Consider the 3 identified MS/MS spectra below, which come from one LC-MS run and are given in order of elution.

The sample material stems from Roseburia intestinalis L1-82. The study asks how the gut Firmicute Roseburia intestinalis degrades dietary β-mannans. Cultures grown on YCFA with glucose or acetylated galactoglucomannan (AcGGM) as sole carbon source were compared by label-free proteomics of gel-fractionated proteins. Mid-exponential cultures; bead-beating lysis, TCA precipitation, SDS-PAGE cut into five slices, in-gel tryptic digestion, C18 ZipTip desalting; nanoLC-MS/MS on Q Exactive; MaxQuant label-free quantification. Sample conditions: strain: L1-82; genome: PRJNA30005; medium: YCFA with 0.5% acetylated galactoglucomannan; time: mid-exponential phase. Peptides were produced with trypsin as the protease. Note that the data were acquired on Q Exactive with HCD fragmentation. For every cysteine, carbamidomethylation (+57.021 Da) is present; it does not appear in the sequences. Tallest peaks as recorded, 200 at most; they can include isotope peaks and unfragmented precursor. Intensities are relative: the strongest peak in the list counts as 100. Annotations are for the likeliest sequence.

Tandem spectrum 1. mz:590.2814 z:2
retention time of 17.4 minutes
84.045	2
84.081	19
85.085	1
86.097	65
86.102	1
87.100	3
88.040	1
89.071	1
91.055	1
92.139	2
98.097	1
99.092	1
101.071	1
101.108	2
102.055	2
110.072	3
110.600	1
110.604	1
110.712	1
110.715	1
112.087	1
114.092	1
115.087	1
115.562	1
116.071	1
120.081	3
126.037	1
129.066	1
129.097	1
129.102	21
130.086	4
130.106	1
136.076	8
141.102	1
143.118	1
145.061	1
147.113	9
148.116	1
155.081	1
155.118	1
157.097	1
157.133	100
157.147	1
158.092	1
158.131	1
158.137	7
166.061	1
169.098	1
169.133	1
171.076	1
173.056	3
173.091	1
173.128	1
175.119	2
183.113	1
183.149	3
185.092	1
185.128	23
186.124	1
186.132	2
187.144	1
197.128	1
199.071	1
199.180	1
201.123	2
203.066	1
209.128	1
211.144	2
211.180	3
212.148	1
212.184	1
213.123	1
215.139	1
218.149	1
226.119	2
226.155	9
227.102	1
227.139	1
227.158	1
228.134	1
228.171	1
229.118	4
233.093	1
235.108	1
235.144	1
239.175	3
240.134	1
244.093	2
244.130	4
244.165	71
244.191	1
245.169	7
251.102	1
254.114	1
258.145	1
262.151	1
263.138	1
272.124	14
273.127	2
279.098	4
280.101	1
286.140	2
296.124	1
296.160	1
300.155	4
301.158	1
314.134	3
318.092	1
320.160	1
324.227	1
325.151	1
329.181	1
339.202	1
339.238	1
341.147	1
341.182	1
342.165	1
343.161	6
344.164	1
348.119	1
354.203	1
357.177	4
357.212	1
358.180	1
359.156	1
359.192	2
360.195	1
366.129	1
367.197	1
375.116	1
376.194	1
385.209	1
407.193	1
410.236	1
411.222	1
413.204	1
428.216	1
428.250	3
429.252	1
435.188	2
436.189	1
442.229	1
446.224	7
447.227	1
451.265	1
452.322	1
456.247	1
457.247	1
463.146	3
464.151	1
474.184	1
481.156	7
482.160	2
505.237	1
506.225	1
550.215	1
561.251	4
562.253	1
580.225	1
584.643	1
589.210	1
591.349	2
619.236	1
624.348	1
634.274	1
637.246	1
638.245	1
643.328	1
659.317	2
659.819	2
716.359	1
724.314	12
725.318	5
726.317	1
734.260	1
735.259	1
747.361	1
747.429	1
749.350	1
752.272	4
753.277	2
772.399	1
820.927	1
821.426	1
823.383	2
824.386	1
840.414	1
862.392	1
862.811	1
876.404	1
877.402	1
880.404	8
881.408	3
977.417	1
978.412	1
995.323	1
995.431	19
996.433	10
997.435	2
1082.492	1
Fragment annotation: 84.081 [Imm-K-NH3]; 85.085 [Imm-K-NH3 M+1]; 86.097 [Imm-L/I]; 87.100 [Imm-L/I M+1]; 88.040 [Imm-D]; 101.108 [Imm-K]; 129.102 [y1-H2O]; 130.086 [y1-NH3]; 130.106 [y1-H2O M+1]; 136.076 [Imm-Y]; 145.061 [internal-DG-CO]; 147.113 [y1]; 148.116 [y1 M+1]; 157.097 [internal-GV]; 157.133 [a2]; 173.056 [internal-DG]; 185.128 [b2]; 186.132 [b2 M+1]; 201.123 [internal-ID-CO]; 203.066 [internal-DS]; 226.155 [y2-H2O]; 227.139 [y2-NH3]; 227.158 [y2-H2O M+1]; 229.118 [internal-ID]; 235.144 [internal-VY-CO]; 244.165 [y2]; 245.169 [y2 M+1]; 251.102 [internal-YD-CO]; 263.138 [internal-VY]; 272.124 [y5-H2O++]; 279.098 [internal-YD]; 280.101 [internal-YD M+1]; 286.140 [internal-IDG]; 300.155 [b3]; 301.158 [b3 M+1]; 318.092 [internal-DSD]; 320.160 [internal-GVY]; 329.181 [a4]; 341.182 [y3-H2O]; 342.165 [y3-NH3]; 348.119 [internal-YDS-H2O]; 357.177 [b4]; 358.180 [b4 M+1]; 359.192 [y3]; 360.195 [y3 M+1]; 366.129 [internal-YDS]; 385.209 [internal-IDGV]; 428.216 [y4-H2O]; 428.250 [a5]; 429.252 [a5 M+1]; 435.188 [internal-DGVY]; 436.189 [internal-DGVY M+1]; 446.224 [y4]; 447.227 [y4 M+1]; 456.247 [b5]; 481.156 [internal-YDSD]; 482.160 [internal-YDSD M+1]; 561.251 [y5]; 562.253 [y5 M+1]; 724.314 [y6]; 725.318 [y6 M+1]; 726.317 [y6 M+2]; 823.383 [y7]; 824.386 [y7 M+1]; 862.392 [y8-H2O]; 880.404 [y8]; 881.408 [y8 M+1]; 977.417 [y9-H2O]; 978.412 [y9-NH3]; 995.431 [y9]; 996.433 [y9 M+1]; 997.435 [y9 M+2]
Leading candidate: AIDGVYDSDPK (high)
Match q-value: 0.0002; Taxon: Roseburia intestinalis

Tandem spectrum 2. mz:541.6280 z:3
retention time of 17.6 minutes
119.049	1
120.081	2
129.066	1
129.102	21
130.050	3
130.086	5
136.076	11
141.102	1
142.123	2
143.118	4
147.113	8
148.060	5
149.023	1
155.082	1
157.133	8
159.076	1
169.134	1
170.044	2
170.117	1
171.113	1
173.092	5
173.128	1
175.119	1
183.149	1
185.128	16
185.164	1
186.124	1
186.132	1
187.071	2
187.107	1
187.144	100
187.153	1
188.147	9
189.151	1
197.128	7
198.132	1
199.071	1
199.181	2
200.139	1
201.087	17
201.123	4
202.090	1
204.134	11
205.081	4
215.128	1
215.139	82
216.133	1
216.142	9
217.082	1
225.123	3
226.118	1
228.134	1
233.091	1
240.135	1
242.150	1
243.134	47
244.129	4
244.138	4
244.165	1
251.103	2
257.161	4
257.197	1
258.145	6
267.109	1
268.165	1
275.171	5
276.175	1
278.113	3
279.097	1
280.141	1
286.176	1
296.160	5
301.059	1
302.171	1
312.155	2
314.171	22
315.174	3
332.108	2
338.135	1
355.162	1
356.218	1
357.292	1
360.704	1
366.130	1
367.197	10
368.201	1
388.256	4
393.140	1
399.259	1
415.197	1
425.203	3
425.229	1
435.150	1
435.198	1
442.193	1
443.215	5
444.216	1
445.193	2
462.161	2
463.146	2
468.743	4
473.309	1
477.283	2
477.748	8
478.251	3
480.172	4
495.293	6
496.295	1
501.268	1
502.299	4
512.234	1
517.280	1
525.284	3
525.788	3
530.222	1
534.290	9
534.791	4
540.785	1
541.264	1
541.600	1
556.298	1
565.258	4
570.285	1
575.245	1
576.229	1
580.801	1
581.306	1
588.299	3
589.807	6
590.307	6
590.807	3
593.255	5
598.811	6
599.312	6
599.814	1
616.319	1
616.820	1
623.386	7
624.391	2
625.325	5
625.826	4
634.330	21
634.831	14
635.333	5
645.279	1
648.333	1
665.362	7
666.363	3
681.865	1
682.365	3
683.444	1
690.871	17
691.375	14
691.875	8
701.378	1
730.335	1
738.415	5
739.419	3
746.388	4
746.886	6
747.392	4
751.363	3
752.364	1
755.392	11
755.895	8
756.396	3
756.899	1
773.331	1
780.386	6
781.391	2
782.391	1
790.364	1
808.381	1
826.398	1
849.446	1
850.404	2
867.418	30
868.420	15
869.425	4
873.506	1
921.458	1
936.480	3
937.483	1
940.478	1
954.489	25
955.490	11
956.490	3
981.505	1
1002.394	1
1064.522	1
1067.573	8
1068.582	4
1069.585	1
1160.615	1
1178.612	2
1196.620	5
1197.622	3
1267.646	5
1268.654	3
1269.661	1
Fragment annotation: 129.102 [y1-H2O]; 130.086 [y1-NH3]; 136.076 [Imm-Y]; 147.113 [y1]; 157.133 [internal-IA-CO]; 173.092 [internal-AE-CO]; 173.128 [internal-IS-CO]; 185.128 [internal-IA]; 186.124 [y2-H2O]; 186.132 [internal-IA M+1]; 187.107 [y2-NH3]; 199.071 [internal-SE-H2O]; 201.087 [internal-AE]; 201.123 [internal-IS]; 202.090 [internal-AE M+1]; 204.134 [y2]; 215.139 [a2]; 216.133 [internal-DK-CO]; 216.142 [a2 M+1]; 217.082 [internal-SE]; 225.123 [b2-H2O]; 243.134 [b2]; 244.129 [internal-DK]; 244.138 [b2 M+1]; 257.197 [internal-KK]; 296.160 [internal-EIA-H2O]; 314.171 [internal-EIA]; 315.174 [internal-EIA M+1]; 332.108 [internal-SED]; 356.218 [b3]; 360.704 [y6-H2O++]; 367.197 [y3]; 368.201 [y3 M+1]; 425.229 [y7-H2O++]; 443.215 [internal-EIAE]; 444.216 [internal-EIAE M+1]; 445.193 [internal-ISED]; 468.743 [y8-H2O++]; 477.283 [y4-H2O]; 477.748 [y8++]; 478.251 [y8++ M+1]; 495.293 [y4]; 496.295 [y4 M+1]; 501.268 [internal-EDKK]; 525.284 [y9-H2O++]; 525.788 [y9-H2O++ M+1]; 534.290 [y9++]; 534.791 [y9++ M+1]; 556.298 [b5]; 589.807 [y10-H2O++]; 590.307 [y10-H2O++ M+1]; 590.807 [y10-H2O++ M+2]; 598.811 [y10++]; 599.312 [y10++ M+1]; 599.814 [y10++ M+2]; 623.386 [y5]; 624.391 [y5 M+1]; 625.325 [y11-H2O++]; 625.826 [y11-H2O++ M+1]; 634.330 [y11++]; 634.831 [y11++ M+1]; 635.333 [y11++ M+2]; 681.865 [y12-H2O++]; 690.871 [y12++]; 691.375 [y12++ M+1]; 691.875 [y12++ M+2]; 738.415 [y6]; 739.419 [y6 M+1]; 746.388 [y13-H2O++]; 746.886 [y13-NH3++]; 747.392 [y13-NH3++ M+1]; 755.392 [y13++]; 755.895 [y13++ M+1]; 756.396 [y13++ M+2]; 756.899 [y13++ M+3]; 849.446 [y7-H2O]; 936.480 [y8-H2O]; 937.483 [y8-H2O M+1]; 954.489 [y8]; 955.490 [y8 M+1]; 956.490 [y8 M+2]; 1067.573 [y9]; 1068.582 [y9 M+1]; 1069.585 [y9 M+2]; 1178.612 [y10-H2O]; 1196.620 [y10]; 1197.622 [y10 M+1]; 1267.646 [y11]; 1268.654 [y11 M+1]; 1269.661 [y11 M+2]
Leading candidate: IEIAEISEDKKYGK (high)
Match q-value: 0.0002; Taxon: Roseburia intestinalis

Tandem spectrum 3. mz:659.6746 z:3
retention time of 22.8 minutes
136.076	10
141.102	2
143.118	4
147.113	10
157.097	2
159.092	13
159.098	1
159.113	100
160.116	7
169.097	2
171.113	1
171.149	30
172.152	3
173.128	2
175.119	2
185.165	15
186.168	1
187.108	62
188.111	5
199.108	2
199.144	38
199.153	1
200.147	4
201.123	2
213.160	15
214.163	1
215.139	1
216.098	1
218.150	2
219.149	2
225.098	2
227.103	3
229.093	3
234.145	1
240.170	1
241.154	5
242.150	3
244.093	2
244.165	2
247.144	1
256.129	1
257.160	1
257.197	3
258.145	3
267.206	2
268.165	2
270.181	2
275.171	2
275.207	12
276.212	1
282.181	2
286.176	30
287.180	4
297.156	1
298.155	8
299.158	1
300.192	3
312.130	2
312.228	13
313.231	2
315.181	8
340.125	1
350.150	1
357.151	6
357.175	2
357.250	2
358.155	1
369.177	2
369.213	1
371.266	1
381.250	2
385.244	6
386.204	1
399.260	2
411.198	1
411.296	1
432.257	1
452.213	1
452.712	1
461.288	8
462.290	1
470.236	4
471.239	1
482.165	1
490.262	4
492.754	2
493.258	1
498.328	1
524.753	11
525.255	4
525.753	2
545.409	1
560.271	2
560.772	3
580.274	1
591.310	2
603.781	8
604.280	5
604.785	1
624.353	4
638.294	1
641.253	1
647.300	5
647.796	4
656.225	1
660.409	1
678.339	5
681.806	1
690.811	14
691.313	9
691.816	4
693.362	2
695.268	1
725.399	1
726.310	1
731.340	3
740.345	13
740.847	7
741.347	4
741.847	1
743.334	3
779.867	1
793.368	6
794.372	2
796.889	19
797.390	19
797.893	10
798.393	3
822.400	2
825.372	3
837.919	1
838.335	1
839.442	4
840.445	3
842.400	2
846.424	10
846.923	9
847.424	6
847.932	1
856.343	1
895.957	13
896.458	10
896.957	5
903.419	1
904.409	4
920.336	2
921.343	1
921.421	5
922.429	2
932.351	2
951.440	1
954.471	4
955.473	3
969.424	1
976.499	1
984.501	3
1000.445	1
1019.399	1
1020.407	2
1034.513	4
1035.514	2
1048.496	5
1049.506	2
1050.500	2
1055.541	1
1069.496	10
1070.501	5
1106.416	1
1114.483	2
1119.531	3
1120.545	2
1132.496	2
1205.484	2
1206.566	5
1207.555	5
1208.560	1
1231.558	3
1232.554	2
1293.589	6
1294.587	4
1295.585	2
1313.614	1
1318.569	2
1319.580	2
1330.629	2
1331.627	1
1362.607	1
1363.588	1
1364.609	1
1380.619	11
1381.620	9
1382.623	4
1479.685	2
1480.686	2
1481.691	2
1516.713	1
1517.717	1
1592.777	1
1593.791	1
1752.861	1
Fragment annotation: 136.076 [Imm-Y]; 147.113 [y1]; 159.092 [Imm-W]; 159.113 [a2]; 160.116 [a2 M+1]; 169.097 [b2-H2O]; 171.149 [internal-VV-CO]; 172.152 [internal-VV-CO M+1]; 185.165 [internal-VL-CO]; 186.168 [internal-VL-CO M+1]; 187.108 [b2]; 188.111 [b2 M+1]; 199.144 [internal-VV]; 200.147 [internal-VV M+1]; 213.160 [internal-VL]; 214.163 [internal-VL M+1]; 216.098 [internal-NT]; 225.098 [internal-SH]; 257.197 [y2-H2O]; 268.165 [b3-H2O]; 275.207 [y2]; 276.212 [y2 M+1]; 282.181 [internal-LVS-H2O]; 286.176 [b3]; 287.180 [b3 M+1]; 300.192 [internal-LVS]; 312.130 [internal-SSH]; 312.228 [internal-VVL]; 313.231 [internal-VVL M+1]; 315.181 [internal-WK]; 340.125 [internal-SHD]; 350.150 [internal-YW]; 357.250 [a4]; 385.244 [b4]; 399.260 [internal-VLVS]; 411.198 [internal-VSSH]; 411.296 [internal-VVVL]; 461.288 [y3]; 462.290 [y3 M+1]; 482.165 [internal-HDDN]; 498.328 [b5]; 603.781 [y9++]; 604.280 [y9++ M+1]; 604.785 [y9++ M+2]; 624.353 [y4]; 638.294 [y10-H2O++]; 647.300 [y10++]; 647.796 [y10++ M+1]; 681.806 [y11-H2O++]; 690.811 [y11++]; 691.313 [y11++ M+1]; 691.816 [y11++ M+2]; 725.399 [y5]; 731.340 [y12-H2O++]; 740.345 [y12++]; 740.847 [y12++ M+1]; 741.347 [y12++ M+2]; 741.847 [y12++ M+3]; 796.889 [y13++]; 797.390 [y13++ M+1]; 797.893 [y13++ M+2]; 798.393 [y13++ M+3]; 837.919 [y14-NH3++]; 839.442 [y6]; 840.445 [y6 M+1]; 846.424 [y14++]; 846.923 [y14++ M+1]; 847.424 [y14++ M+2]; 847.932 [y14++ M+3]; 895.957 [y15++]; 896.458 [y15++ M+1]; 896.957 [y15++ M+2]; 954.471 [y7]; 955.473 [y7 M+1]; 1069.496 [y8]; 1070.501 [y8 M+1]; 1206.566 [y9]; 1293.589 [y10]; 1294.587 [y10 M+1]; 1295.585 [y10 M+2]; 1362.607 [y11-H2O]; 1363.588 [y11-NH3]; 1380.619 [y11]; 1381.620 [y11 M+1]; 1382.623 [y11 M+2]; 1479.685 [y12]; 1480.686 [y12 M+1]; 1481.691 [y12 M+2]; 1592.777 [y13]; 1593.791 [y13 M+1]
Leading candidate: SVVVLVSSHDDNTYWKK (high)
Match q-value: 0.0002; Taxon: Roseburia intestinalis